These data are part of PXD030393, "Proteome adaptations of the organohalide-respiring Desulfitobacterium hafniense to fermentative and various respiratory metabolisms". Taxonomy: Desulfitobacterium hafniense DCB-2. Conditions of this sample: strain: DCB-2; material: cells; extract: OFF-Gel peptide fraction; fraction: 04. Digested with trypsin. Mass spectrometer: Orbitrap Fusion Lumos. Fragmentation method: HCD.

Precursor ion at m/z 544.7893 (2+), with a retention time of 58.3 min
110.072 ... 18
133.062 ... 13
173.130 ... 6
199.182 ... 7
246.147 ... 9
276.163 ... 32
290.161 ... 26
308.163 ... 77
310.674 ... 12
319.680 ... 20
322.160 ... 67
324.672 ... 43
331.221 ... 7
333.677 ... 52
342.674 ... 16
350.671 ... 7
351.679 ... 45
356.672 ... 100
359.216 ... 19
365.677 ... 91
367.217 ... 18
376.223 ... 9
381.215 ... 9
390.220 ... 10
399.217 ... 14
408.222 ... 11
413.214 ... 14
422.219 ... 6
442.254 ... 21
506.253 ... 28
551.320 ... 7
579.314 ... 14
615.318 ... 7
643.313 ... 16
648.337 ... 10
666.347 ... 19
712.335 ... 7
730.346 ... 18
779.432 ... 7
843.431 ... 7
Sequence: [TMT6plex]-EM[Oxidation]HSLIN
Confidence: firm, 99%
Formula: C43[13C]4H78N11[15N]O15S
Calculated monoisotopic mass: 1087.5535 Da
Error: +9.7 ppm
Explained intensity: 46%
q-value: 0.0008
Protein's organism: Desulfitobacterium hafniense
Precursor neutral mass: 1087.564 Da
Cleavage: one end was not made by the enzyme
Matched peaks: 110.072 = imm H, 133.062 = y1+, 246.147 = y2+, 331.221 = a1+, 356.672 = b4-H2O++, 359.216 = b1+, 365.677 = b4++, 413.214 = b5-H2O++, 422.219 = b5++, 442.254 = b2-CH4SO+, 506.253 = b2+, 579.314 = b3-CH4SO+, 615.318 = a3+, 643.313 = b3+, 666.347 = b4-CH4SO+, 712.335 = b4-H2O+, 730.346 = b4+, 779.432 = b5-CH4SO+, 843.431 = b5+